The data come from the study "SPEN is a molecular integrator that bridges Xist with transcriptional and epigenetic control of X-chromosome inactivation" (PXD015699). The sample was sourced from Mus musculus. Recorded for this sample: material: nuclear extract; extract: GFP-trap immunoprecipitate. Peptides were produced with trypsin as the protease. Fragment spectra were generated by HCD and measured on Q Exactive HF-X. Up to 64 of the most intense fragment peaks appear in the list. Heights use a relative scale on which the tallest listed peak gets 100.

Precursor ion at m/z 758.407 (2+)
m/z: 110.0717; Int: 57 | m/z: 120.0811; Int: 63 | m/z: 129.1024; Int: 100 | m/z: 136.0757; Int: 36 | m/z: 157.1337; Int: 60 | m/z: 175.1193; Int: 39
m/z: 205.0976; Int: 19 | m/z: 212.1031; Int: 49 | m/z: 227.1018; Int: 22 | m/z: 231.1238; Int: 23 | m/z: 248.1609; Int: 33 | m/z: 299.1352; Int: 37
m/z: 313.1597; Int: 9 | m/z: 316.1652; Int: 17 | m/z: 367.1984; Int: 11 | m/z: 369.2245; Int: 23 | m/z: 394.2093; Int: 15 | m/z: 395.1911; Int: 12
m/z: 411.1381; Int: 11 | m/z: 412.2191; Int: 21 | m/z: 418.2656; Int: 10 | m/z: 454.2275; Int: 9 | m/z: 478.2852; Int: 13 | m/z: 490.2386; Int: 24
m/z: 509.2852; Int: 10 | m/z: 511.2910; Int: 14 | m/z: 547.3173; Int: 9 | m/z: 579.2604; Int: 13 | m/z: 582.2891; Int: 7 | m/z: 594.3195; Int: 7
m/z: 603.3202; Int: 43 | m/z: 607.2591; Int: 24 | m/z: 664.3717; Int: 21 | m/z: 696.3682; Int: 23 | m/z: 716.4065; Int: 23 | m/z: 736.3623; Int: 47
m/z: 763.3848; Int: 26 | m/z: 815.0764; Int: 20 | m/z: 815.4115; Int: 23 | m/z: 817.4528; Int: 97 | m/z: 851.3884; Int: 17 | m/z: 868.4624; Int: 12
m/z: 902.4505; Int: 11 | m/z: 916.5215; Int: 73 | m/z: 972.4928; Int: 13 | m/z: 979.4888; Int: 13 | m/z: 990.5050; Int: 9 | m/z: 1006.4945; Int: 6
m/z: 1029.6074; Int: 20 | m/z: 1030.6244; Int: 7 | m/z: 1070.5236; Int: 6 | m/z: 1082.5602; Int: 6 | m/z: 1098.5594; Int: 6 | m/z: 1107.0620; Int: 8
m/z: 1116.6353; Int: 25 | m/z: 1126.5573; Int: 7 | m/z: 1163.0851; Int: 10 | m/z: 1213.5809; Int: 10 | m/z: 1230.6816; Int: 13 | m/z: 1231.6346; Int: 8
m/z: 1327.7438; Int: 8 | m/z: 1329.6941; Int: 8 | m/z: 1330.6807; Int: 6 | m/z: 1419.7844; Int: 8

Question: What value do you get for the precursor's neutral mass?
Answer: That works out to 1514.799 Da: (m/z − 1.00728) × 2.

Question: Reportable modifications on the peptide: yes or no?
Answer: No, none.

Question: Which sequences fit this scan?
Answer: TSPNSLVTILNNSR (0.99)

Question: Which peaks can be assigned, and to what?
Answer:
| m/z | ion |
|---|---|
| 175.1193 | y1 |
| 299.1352 | internal-SPN |
| 412.2191 | internal-PNSL |
| 490.2386 | y4 |
| 511.2910 | internal-PNSLV |
| 582.2891 | b6-H2O |
| 603.3202 | y5 |
| 664.3717 | y12++ |
| 716.4065 | y6 |
| 817.4528 | y7 |
| 916.5215 | y8 |
| 1029.6074 | y9 |
| 1116.6353 | y10 |
| 1230.6816 | y11 |
| 1327.7438 | y12 |

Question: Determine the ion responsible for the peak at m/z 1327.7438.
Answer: Peak at m/z 1327.7438, assigned y12: the last 12 residues (PNSLVTILNNSR), charge 1+.

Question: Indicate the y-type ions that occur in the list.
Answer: y1, y4, y5, y6, y7, y8, y9, y10, y11 and y12.

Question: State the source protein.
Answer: Transcriptional activator GLI3 (Gli3, Q61602), residues 312 to 325.